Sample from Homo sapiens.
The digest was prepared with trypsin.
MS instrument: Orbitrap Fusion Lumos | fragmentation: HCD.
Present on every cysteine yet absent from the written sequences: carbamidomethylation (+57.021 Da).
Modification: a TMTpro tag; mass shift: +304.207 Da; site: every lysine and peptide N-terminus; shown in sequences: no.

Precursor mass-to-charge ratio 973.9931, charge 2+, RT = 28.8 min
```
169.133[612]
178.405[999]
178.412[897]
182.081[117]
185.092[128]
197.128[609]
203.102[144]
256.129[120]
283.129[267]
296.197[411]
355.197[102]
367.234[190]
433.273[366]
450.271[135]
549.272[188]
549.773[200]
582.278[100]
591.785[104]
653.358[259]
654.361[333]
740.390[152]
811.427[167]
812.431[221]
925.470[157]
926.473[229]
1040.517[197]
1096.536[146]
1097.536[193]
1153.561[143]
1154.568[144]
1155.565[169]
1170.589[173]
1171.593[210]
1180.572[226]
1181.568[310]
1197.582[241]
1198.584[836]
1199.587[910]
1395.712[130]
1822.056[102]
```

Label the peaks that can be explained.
{"182.081": "y1 +Y", "283.129": "y2 +T", "433.273": "b1 +Q", "653.358": "b3 +GY", "740.390": "b4 +S", "811.427": "b5 +A", "925.470": "b6 +N", "1096.536": "b8 +NG", "1197.582": "b9 +T", "1097.536": "b8 isotope"}

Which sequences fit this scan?
QGYSANNGTPVVATTY - firm